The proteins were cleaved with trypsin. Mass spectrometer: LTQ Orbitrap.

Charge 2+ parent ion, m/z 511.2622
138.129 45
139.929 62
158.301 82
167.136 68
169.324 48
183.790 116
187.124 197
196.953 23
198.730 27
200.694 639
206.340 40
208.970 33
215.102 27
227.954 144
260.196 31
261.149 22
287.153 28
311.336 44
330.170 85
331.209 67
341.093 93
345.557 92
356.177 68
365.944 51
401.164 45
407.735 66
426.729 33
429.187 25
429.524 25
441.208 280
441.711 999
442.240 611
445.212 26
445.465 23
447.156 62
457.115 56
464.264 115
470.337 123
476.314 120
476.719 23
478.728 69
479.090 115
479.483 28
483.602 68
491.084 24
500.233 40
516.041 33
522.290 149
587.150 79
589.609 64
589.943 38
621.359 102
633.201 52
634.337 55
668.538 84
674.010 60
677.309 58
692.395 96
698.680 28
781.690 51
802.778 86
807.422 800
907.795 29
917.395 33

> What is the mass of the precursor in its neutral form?
A neutral mass of 1020.510 Da follows from (m/z − 1.00728) × 2.

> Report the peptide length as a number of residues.
Residues: 9.

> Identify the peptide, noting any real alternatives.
{"N(+0.98)VDAVFVEK": 0.95}

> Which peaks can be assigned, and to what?
215.10 = b2, 401.16 = b4, 500.23 = b5, 522.29 = y4, 621.36 = y5, 692.40 = y6, 807.42 = y7

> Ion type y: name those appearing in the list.
y4, y5, y6 and y7.

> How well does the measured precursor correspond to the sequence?
m/z (calc) = 511.2637; error = -2.9 ppm.

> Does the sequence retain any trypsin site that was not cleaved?
Zero missed sites.

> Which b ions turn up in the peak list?
b2, b4 and b5.